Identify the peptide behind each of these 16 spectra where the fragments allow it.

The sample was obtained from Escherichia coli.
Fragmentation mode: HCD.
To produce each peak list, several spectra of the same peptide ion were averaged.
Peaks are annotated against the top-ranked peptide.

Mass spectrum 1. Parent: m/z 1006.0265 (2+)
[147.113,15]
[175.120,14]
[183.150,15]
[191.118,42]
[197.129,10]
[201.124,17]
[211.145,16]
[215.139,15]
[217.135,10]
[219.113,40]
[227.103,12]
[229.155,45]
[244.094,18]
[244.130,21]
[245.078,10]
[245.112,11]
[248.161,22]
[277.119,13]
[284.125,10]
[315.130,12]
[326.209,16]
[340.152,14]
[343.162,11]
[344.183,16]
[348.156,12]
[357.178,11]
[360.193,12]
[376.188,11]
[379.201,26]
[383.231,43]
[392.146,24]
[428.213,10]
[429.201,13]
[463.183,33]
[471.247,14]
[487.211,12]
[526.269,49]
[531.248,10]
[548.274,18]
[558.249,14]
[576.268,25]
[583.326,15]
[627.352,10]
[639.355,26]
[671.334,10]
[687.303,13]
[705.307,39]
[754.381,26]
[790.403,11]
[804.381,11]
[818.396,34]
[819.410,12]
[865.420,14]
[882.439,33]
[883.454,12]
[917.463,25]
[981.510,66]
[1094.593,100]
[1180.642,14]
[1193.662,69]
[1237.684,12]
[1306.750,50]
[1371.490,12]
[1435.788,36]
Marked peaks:
* 147.11 = y(1) +K
* 248.16 = y(2) +T
* 379.20 = y(3) +M
* 526.27 = y(4) +F
* 639.36 = y(5) +I
* 754.38 = y(6) +D
* 882.44 = y(7) +Q
* 981.51 = y(8) +V
* 1094.59 = y(9) +I
* 1193.66 = y(10) +V
* 1306.75 = y(11) +L
* 1435.79 = y(12) +E
* 219.11 = b(2) +AF
* 348.16 = b(3) +E
* 463.18 = b(4) +D
* 576.27 = b(5) +L
* 705.31 = b(6) +E
* 818.40 = b(7) +L
* 917.46 = b(8) +V
* 865.42 = y(7)-NH3
* 687.30 = b(6)-H2O
* 191.12 = a(2)
* 548.27 = a(5)
* 790.40 = a(7)
* 244.09 = internal-QD
* 245.08 = internal-ED
* 277.12 = internal-FE
* 343.16 = internal-VQD
* 357.18 = internal-QDI
* 376.19 = internal-DIF
* 392.15 = internal-FED
* 471.25 = internal-DLEL
* 487.21 = internal-EDLE
* 819.41 = b(7) isotope
* 883.45 = y(7) isotope
ID: AFEDLELVIVQDIFMTK (confident)
Theoretical neutral mass: 2010.0384 Da; From protein: Formate dehydrogenase H (fdhF, P07658)

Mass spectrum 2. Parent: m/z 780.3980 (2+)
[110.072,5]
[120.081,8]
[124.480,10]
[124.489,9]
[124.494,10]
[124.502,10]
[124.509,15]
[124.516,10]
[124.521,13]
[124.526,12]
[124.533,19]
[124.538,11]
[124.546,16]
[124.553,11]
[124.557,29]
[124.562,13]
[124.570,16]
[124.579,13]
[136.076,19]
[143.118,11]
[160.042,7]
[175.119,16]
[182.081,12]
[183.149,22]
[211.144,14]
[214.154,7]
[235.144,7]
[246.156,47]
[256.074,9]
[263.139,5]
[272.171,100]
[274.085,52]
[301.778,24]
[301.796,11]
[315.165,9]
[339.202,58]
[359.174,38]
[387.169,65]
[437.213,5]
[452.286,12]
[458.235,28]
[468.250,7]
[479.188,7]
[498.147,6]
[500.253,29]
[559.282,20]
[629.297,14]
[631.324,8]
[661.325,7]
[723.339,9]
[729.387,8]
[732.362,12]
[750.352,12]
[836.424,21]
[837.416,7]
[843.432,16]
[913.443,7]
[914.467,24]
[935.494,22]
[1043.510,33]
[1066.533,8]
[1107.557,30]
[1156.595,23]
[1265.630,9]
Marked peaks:
* 182.08 = y(1) +Y
* 437.21 = b(4)
* 723.34 = b(7) +ASQ
* 836.42 = b(8) +L
* 935.49 = b(9) +V
* 468.25 = b(9)^2+
* 1066.53 = b(10) +M
* 1265.63 = b(13) +AAG
* 110.07 = H immonium
* 136.08 = Y immonium
* 837.42 = b(8) isotope
ID: AHEVASQLVMAAGIY (probable)
Theoretical neutral mass: 1558.7814 Da; From protein: Protein/nucleic acid deglycase 3 (yajL, Q46948)

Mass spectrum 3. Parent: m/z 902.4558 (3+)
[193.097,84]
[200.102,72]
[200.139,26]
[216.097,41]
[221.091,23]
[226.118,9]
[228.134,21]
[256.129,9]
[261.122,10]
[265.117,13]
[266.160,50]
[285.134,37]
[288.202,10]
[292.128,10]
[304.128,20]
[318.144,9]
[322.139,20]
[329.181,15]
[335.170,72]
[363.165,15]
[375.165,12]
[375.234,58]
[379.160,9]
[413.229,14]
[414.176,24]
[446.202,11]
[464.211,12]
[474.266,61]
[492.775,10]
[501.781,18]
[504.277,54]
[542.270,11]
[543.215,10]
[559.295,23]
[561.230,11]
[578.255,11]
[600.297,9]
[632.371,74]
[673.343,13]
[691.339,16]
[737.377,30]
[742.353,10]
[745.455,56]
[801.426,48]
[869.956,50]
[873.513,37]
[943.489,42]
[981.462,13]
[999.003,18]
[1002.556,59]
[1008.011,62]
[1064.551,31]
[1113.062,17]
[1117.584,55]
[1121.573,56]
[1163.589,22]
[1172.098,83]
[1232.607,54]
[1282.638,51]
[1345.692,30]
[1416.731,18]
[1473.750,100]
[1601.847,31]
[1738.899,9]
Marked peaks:
* 288.20 = y(2) +IR
* 375.23 = y(3) +S
* 504.28 = y(4) +E
* 632.37 = y(5) +K
* 745.46 = y(6) +L
* 873.51 = y(7) +Q
* 1002.56 = y(8) +E
* 501.78 = y(8)^2+
* 1117.58 = y(9) +D
* 559.30 = y(9)^2+
* 1345.69 = y(11) +LD
* 673.34 = y(11)^2+
* 1416.73 = y(12) +A
* 1601.85 = y(14) +KG
* 801.43 = y(14)^2+
* 1738.90 = y(15) +H
* 869.96 = y(15)^2+
* 943.49 = y(16)^2+ +F
* 1008.01 = y(17)^2+ +E
* 1064.55 = y(18)^2+ +I
* 1121.57 = y(19)^2+ +N
* 1172.10 = y(20)^2+ +T
* 200.10 = b(3) +AAG
* 363.17 = b(4) +Y
* 464.21 = b(5) +T
* 578.26 = b(6) +N
* 691.34 = b(7) +I
* 1232.61 = b(11)
* 1473.75 = b(14) +GAL
* 737.38 = b(14)^2+
* 492.78 = y(8)-H2O^2+
* 999.00 = y(17)-H2O^2+
* 1113.06 = y(19)-NH3^2+
* 1163.59 = y(20)-NH3^2+
* 446.20 = b(5)-H2O
* 561.23 = b(6)-NH3
* 335.17 = a(4)
* 193.10 = internal-GY-CO
* 200.14 = internal-NI-CO
* 216.10 = internal-TN
* 221.09 = internal-GY
* 228.13 = internal-NI
* 265.12 = internal-YT
* 266.16 = internal-HK
* 285.13 = internal-FH
* 292.13 = internal-AGY
* 304.13 = internal-GYT-H2O
* 322.14 = internal-GYT
* 329.18 = internal-TNI
* 379.16 = internal-YTN
* 413.23 = internal-FHK
* 414.18 = internal-EFH
* 542.27 = internal-EFHK
ID: AAGYTNIEFHKGALDDEQLKESIR (confident)
Theoretical neutral mass: 2704.3457 Da; From protein: D-3-phosphoglycerate dehydrogenase (serA, P0A9T0)

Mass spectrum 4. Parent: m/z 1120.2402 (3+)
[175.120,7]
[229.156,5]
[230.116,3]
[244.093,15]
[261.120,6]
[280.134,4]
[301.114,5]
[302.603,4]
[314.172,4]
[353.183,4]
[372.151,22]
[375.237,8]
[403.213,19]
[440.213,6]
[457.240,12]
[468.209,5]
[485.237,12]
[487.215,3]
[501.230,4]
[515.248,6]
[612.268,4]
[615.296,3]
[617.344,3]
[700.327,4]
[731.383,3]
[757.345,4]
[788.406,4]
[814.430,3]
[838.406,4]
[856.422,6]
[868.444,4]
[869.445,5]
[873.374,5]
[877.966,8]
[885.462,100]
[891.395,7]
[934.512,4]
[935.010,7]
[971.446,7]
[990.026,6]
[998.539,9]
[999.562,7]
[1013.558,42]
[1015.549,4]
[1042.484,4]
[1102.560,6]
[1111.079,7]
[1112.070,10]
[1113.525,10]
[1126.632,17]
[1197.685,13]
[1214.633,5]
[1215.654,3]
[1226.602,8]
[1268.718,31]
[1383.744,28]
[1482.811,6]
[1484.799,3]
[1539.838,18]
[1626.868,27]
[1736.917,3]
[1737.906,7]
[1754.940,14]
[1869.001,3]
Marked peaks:
* 1736.92 = y(16)
* 244.09 = b(3) +AGD
* 372.15 = b(4) +Q
* 485.24 = b(5) +I
* 700.33 = b(7) +QS
* 757.35 = b(8) +G
* 856.42 = b(9) +V
* 971.45 = b(10) +D
* 1042.48 = b(11) +A
* 1113.53 = b(12) +A
* 1226.60 = b(13) +I
* 1111.08 = b(22)^2+
* 468.21 = b(5)-NH3
* 838.41 = b(9)-H2O
* 1102.56 = b(22)-NH3^2+
* 457.24 = a(5)
ID: AGDQIQSGVDAAIKPGNTLPMRN[Deamidated]IPVGSTVHN[Deamidated]V (possible); alternatively AGDQIQSGVDAAIKPGN[Deamidated]TLPMRNIPVGSTVHN[Deamidated]V (unlikely); alternatively AGDQIQSGVDAAIKPGN[Deamidated]TLPMRN[Deamidated]IPVGSTVHNV (unlikely)
From protein: Large ribosomal subunit protein uL2 (rplB, P60422)

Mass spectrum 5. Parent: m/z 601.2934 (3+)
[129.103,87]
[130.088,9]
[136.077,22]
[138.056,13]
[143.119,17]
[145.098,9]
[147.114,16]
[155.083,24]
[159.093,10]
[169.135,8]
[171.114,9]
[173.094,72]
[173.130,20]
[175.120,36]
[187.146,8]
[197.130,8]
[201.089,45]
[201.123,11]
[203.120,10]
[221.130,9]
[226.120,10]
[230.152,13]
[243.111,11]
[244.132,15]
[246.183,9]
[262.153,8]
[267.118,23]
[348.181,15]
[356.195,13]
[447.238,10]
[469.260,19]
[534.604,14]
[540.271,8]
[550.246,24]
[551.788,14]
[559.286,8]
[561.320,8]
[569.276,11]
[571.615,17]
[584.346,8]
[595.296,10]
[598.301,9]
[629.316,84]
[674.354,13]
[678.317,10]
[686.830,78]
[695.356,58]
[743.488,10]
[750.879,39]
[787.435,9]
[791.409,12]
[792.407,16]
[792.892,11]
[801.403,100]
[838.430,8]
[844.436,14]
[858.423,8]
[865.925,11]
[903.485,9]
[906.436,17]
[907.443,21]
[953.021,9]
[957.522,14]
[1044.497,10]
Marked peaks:
* 175.12 = y(1) +R
* 469.26 = y(3) +FF
* 598.30 = y(4) +E
* 695.36 = y(5) +P
* 348.18 = y(5)^2+
* 858.42 = y(6) +Y
* 1044.50 = y(7) +W
* 629.32 = y(9)^2+ +GR
* 686.83 = y(10)^2+ +D
* 750.88 = y(11)^2+ +K
* 801.40 = y(12)^2+ +T
* 534.60 = y(12)^3+
* 865.93 = y(13)^2+ +E
* 201.09 = b(2) +AE
* 792.89 = y(12)-NH3^2+
* 173.09 = a(2)
* 595.30 = parent-H2O^3+
* 230.15 = internal-TK
* 244.13 = internal-KD
* 136.08 = Y immonium
* 159.09 = W immonium
ID: AETKDGRWYPEFFR (confident)
Theoretical neutral mass: 1800.8584 Da; From protein: NADH-quinone oxidoreductase subunit I (nuoI, P0AFD6)

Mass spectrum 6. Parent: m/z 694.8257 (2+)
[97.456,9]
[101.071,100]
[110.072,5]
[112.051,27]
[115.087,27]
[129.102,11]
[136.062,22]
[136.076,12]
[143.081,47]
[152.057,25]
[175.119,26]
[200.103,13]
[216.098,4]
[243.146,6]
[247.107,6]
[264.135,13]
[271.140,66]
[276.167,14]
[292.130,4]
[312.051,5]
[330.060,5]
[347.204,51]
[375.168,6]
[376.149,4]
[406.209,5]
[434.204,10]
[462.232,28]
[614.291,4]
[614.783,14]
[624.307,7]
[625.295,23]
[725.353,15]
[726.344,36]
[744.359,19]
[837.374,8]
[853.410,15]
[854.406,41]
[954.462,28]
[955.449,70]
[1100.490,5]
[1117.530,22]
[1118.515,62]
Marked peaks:
* 175.12 = y(1) +R
* 276.17 = y(2) +T
* 347.20 = y(3) +A
* 462.23 = y(4) +N[Deamidated]
* 625.30 = y(5) +Y
* 726.34 = y(6) +T
* 854.41 = y(7) +Q
* 955.45 = y(8) +T
* 1118.52 = y(9) +Y
* 143.08 = b(2) +AA
* 271.14 = b(3) +Q
* 434.20 = b(4) +Y
* 837.37 = y(7)-NH3
* 614.78 = y(10)-H2O^2+
* 115.09 = a(2)
* 243.15 = a(3)
* 406.21 = a(4)
* 200.10 = internal-AQ
* 264.14 = internal-QY-CO
* 292.13 = internal-QY
* 101.07 = Q immonium
* 136.08 = Y immonium
ID: AAQYTQTYN[Deamidated]ATR (confident)
Theoretical neutral mass: 1387.6368 Da; From protein: Outer membrane porin C (ompC, P06996)

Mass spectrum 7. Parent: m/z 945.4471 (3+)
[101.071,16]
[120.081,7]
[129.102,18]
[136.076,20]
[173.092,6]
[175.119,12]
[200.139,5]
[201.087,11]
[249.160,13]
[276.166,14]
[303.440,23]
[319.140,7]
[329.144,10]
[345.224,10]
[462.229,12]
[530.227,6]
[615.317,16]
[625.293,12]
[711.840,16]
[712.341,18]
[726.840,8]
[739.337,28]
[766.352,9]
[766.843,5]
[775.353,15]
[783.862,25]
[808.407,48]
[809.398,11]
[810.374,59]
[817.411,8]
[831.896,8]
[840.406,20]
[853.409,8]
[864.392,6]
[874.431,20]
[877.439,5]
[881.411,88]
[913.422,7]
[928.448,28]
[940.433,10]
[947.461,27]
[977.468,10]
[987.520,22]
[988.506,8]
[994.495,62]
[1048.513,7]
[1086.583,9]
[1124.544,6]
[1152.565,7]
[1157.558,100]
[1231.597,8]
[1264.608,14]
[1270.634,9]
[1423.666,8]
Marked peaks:
* 175.12 = y(1) +R
* 276.17 = y(2) +T
* 462.23 = y(4) +GE
* 625.29 = y(5) +Y
* 739.34 = y(6) +N
* 810.37 = y(7) +A
* 881.41 = y(8) +A
* 994.50 = y(9) +L
* 1157.56 = y(10) +Y
* 1270.63 = y(11) +I
* 201.09 = b(2) +AE
* 329.14 = b(3) +Q
* 977.47 = b(17)^2+
* 864.39 = y(8)-NH3
* 173.09 = a(2)
* 101.07 = Q immonium
* 136.08 = Y immonium
ID: AEQWATGLKYDAN[Deamidated]N[Deamidated]IYLAANYGETR (confident)
Theoretical neutral mass: 2833.3195 Da; From protein: Outer membrane porin F (ompF, P02931)

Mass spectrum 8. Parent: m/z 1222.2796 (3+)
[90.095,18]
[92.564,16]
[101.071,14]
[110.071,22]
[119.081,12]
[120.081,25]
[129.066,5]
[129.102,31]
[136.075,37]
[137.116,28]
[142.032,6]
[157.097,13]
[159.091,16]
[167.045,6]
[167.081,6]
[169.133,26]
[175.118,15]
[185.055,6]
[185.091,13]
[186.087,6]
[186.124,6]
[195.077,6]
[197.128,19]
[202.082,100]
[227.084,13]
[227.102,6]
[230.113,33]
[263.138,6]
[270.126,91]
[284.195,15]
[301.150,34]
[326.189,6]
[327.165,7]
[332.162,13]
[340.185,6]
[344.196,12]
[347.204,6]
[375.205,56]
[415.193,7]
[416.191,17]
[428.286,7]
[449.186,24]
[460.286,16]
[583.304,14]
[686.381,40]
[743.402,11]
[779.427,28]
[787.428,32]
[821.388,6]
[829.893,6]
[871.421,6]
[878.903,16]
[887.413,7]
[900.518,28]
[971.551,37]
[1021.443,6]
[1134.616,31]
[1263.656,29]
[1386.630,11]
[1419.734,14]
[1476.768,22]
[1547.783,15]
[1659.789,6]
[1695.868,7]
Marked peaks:
* 175.12 = y(1) +R
* 347.20 = y(3) +AT
* 460.29 = y(4) +I
* 686.38 = y(6) +PE
* 787.43 = y(7) +T
* 900.52 = y(8) +I
* 971.55 = y(9) +A
* 1134.62 = y(10) +Y
* 1263.66 = y(11) +E
* 1419.73 = y(13) +GV
* 1476.77 = y(14) +G
* 1547.78 = y(15) +A
* 1659.79 = b(32)^2+
* 878.90 = b(17)-H2O^2+
* 186.09 = internal-AGG
* 301.15 = internal-SNV
* 340.19 = internal-PEI
* 344.20 = internal-PVF
* 375.21 = internal-VFAG
* 110.07 = H immonium
* 120.08 = F immonium
* 136.08 = Y immonium
ID: ADTKSNVYGKNHDTGVSPVFAGGVEYAITPEIATR (probable)
Theoretical neutral mass: 3663.8169 Da; From protein: Outer membrane protein A (ompA, P0A910)

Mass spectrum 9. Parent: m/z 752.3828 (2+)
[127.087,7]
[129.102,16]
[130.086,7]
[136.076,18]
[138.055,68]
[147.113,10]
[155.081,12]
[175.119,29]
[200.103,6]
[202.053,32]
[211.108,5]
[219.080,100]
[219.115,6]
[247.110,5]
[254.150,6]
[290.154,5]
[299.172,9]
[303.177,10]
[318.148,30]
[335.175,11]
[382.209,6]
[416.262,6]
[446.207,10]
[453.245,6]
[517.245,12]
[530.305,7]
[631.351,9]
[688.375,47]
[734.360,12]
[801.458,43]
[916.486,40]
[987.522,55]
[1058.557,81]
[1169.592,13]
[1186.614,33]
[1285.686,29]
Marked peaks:
* 175.12 = y(1) +R
* 303.18 = y(2) +Q
* 416.26 = y(3) +I
* 530.31 = y(4) +N
* 631.35 = y(5) +T
* 688.38 = y(6) +G
* 801.46 = y(7) +L
* 916.49 = y(8) +D
* 987.52 = y(9) +A
* 1058.56 = y(10) +A
* 1186.61 = y(11) +Q
* 1285.69 = y(12) +V
* 219.08 = b(2) +AM[Oxidation]
* 318.15 = b(3) +V
* 446.21 = b(4) +Q
* 517.25 = b(5) +A
* 1169.59 = y(11)-NH3
* 155.08 = b(2)-CH4SO
* 254.15 = b(3)-CH4SO
* 382.21 = b(4)-CH4SO
* 453.25 = b(5)-CH4SO
* 290.15 = a(3)
* 200.10 = internal-QA
* 219.12 = internal-M[Oxidation]V-CO
* 247.11 = internal-M[Oxidation]V
* 299.17 = internal-VQA
ID: AM[Oxidation]VQAADLGTNIQR (confident)
Theoretical neutral mass: 1502.7511 Da; From protein: Putative lipoprotein AcfD homolog (yghJ, P0CK95)

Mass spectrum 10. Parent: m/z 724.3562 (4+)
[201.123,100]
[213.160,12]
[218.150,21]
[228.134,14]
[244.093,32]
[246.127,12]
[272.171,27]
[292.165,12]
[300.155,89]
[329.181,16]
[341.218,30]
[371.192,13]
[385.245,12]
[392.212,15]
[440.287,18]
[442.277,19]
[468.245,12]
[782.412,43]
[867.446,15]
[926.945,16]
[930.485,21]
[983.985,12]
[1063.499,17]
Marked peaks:
* 218.15 = y(2) +KA
* 468.25 = y(4) +SY
* 926.95 = y(15)^2+
* 1063.50 = y(17)^2+ +C[Carbamidomethyl]I
* 300.16 = b(3) +ALD
* 201.12 = y(2)-NH3
* 244.09 = internal-AGD
* 292.17 = internal-YK
ID: ALDIAGDIC[Carbamidomethyl]IYTNHFHTIEELSYKA (possible)

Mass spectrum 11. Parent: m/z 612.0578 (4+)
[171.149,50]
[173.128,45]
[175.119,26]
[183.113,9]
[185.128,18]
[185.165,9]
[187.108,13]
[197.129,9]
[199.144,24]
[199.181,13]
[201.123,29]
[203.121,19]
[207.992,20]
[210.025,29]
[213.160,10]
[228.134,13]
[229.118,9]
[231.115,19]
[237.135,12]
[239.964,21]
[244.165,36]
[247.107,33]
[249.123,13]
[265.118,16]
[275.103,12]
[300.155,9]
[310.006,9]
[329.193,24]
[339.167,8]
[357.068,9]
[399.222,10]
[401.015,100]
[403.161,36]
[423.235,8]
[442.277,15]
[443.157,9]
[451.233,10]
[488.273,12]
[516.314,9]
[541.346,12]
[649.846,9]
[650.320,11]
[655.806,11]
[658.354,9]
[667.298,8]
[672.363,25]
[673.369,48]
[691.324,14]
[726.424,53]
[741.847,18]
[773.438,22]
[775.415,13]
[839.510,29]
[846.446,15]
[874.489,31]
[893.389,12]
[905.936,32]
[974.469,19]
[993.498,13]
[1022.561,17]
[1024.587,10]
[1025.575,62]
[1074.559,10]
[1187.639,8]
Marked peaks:
* 175.12 = y(1) +R
* 667.30 = y(6)
* 893.39 = y(8) +PE
* 655.81 = y(11)^2+ +FNR
* 691.32 = y(12)^2+ +A
* 741.85 = y(13)^2+ +T
* 905.94 = y(17)^2+
* 974.47 = y(18)^2+ +H
* 185.13 = b(2) +AI
* 399.22 = b(4) +VD
ID: AIVDVHGGTITAFNRPEGGAC[Carbamidomethyl]FR (probable)
Theoretical neutral mass: 2444.2019 Da; From protein: Sensor protein KdpD (kdpD, P21865)

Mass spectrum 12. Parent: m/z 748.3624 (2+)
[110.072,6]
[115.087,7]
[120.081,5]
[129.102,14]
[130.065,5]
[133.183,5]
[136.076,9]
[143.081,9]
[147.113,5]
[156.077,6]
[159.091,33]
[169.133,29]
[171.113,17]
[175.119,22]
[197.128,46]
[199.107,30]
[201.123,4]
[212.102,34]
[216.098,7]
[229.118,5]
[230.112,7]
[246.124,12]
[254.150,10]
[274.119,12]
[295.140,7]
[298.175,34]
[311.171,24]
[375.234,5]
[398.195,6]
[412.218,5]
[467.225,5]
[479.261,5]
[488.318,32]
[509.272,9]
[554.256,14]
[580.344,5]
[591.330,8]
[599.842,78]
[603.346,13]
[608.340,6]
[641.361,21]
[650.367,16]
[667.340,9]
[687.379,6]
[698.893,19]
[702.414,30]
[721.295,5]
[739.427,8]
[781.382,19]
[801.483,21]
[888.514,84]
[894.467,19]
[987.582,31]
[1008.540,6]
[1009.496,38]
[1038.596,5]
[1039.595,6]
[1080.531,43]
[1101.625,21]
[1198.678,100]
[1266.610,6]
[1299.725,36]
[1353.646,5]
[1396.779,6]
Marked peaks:
* 175.12 = y(1) +R
* 467.23 = y(3) +YE
* 554.26 = y(4) +S
* 667.34 = y(5) +L
* 781.38 = y(6) +N
* 894.47 = y(7) +L
* 1009.50 = y(8) +D
* 1080.53 = y(9) +A
* 1266.61 = y(10) +W
* 1353.65 = y(11) +S
* 143.08 = b(2) +AA
* 230.11 = b(3) +S
* 212.10 = b(3)-H2O
* 115.09 = a(2)
* 136.08 = Y immonium
* 159.09 = W immonium
ID: AASWADLNLSYER (confident)
Theoretical neutral mass: 1494.7103 Da; From protein: Uncharacterized lipoprotein GfcD (gfcD, P75882)

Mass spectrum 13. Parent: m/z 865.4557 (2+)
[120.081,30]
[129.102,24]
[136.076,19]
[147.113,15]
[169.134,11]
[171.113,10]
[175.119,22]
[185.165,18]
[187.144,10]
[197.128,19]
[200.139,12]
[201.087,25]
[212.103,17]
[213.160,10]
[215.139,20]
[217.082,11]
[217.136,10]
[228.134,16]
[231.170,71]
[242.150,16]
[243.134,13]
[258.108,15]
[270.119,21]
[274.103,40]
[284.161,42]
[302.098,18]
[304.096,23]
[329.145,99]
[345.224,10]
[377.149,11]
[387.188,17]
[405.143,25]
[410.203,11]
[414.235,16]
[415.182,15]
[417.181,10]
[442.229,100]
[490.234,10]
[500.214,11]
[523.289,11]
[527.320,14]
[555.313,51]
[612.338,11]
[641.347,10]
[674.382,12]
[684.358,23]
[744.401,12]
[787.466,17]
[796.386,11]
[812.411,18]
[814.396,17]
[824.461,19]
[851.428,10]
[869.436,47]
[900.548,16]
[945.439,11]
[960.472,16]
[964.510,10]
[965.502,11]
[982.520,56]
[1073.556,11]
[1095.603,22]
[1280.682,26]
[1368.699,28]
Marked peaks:
* 231.17 = y(2) +IV
* 201.09 = b(2) +AE
* 329.15 = b(3) +Q
* 442.23 = b(4) +L
* 555.31 = b(5) +I
* 684.36 = b(6) +E
* 812.41 = b(7) +Q
* 869.44 = b(8) +G
* 982.52 = b(9) +I
* 1095.60 = b(10) +I
* 1368.70 = b(13) +TDG
* 213.16 = y(2)-H2O
* 851.43 = b(8)-H2O
* 964.51 = b(9)-H2O
* 965.50 = b(9)-NH3
* 414.24 = a(4)
* 527.32 = a(5)
* 171.11 = internal-GI
* 187.14 = internal-IT-CO
* 197.13 = internal-IT-H2O
* 215.14 = internal-IT
* 217.08 = internal-TD
* 242.15 = internal-QL
* 243.13 = internal-IE
* 258.11 = internal-EQ
* 274.10 = internal-TDG
* 304.10 = internal-DGM
* 387.19 = internal-ITDG
* 405.14 = internal-TDGM
* 417.18 = internal-DGMI
ID: AEQLIEQGIITDGMIV (confident)
Theoretical neutral mass: 1728.8968 Da; From protein: Acetylglutamate kinase (argB, P0A6C8)

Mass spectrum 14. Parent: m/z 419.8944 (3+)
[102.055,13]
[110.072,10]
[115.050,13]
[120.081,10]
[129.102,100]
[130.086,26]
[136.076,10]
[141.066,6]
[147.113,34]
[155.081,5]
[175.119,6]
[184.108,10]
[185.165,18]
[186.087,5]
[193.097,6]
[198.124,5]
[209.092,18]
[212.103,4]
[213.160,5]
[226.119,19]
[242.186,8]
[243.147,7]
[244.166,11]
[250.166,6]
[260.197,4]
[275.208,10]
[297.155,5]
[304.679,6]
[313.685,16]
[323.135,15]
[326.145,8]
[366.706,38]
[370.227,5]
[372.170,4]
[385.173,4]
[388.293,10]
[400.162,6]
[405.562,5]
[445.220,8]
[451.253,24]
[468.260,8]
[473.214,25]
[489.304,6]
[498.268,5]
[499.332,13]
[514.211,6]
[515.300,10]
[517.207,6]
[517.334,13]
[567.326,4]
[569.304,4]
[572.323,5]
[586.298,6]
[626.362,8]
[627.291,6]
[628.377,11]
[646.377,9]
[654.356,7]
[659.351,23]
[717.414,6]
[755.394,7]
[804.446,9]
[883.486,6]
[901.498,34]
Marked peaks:
* 147.11 = y(1) +K
* 275.21 = y(2) +K
* 388.29 = y(3) +L
* 517.33 = y(4) +E
* 646.38 = y(5) +E
* 717.41 = y(6) +A
* 804.45 = y(7) +S
* 901.50 = y(8) +P
* 451.25 = y(8)^2+
* 515.30 = y(9)^2+ +K
* 129.10 = y(1)-H2O
* 130.09 = y(1)-NH3
* 250.17 = y(4)-H2O^2+
* 883.49 = y(8)-H2O
* 385.17 = internal-PSAE
* 514.21 = internal-PSAEE
* 627.29 = internal-PSAEEL
* 102.06 = E immonium
ID: [Acetyl]-AN[Deamidated]KPSAEELKK (confident)
Theoretical neutral mass: 1256.6612 Da; From protein: Peptide methionine sulfoxide reductase MsrB (msrB, P0A746)

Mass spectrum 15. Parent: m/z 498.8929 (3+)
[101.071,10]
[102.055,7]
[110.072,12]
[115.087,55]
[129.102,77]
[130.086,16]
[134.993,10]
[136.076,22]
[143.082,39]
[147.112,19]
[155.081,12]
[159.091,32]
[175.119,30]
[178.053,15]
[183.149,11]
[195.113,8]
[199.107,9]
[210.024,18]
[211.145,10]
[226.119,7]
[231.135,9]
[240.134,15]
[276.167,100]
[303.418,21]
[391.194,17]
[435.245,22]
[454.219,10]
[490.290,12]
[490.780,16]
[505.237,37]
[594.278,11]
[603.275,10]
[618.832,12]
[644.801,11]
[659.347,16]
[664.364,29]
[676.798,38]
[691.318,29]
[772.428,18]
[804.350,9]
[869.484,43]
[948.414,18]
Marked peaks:
* 175.12 = y(1) +R
* 276.17 = y(2) +T
* 391.19 = y(3) +D
* 505.24 = y(4) +N
* 691.32 = y(5) +W
* 948.41 = y(7) +EQ
* 603.28 = y(9)^2+ +EK
* 676.80 = y(10)^2+ +M[Oxidation]
* 143.08 = b(2) +AA
* 804.35 = b(7)
* 594.28 = y(9)-H2O^2+
* 644.80 = y(10)-CH4SO^2+
* 226.12 = b(3)-CH4SO
* 115.09 = a(2)
* 101.07 = Q immonium
* 102.06 = E immonium
* 159.09 = W immonium
ID: AAM[Oxidation]EKEQWNDTR (confident)
Theoretical neutral mass: 1493.6569 Da; From protein: UPF0482 protein YnfB (ynfB, P76170)

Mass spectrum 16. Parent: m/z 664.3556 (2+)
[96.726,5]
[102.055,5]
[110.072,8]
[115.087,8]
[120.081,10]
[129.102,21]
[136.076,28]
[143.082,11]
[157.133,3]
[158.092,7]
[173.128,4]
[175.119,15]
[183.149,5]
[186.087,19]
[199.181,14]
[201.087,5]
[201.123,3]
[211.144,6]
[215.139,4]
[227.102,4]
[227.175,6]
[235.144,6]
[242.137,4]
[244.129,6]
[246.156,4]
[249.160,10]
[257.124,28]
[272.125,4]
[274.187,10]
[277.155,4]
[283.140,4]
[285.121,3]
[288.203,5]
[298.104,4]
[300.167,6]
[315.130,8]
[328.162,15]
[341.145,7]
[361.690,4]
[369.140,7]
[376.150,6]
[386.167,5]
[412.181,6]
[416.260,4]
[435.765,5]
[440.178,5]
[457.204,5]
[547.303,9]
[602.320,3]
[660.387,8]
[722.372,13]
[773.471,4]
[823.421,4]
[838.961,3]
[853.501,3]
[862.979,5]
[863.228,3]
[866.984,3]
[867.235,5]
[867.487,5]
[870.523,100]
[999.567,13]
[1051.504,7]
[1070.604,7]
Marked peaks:
* 175.12 = y(1) +R
* 288.20 = y(2) +I
* 416.26 = y(3) +Q
* 547.30 = y(4) +M
* 660.39 = y(5) +L
* 773.47 = y(6) +L
* 870.52 = y(7) +P
* 435.77 = y(7)^2+
* 999.57 = y(8) +E
* 1070.60 = y(9) +A
* 143.08 = b(2) +AA
* 158.09 = y(1)-NH3
* 853.50 = y(7)-NH3
* 440.18 = b(5)-H2O
* 115.09 = a(2)
* 102.06 = E immonium
ID: AAN[Deamidated]AEPLLMQIR (confident)
Theoretical neutral mass: 1326.6966 Da; From protein: Thioesterase 1/protease 1/lysophospholipase L1 (tesA, P0ADA1)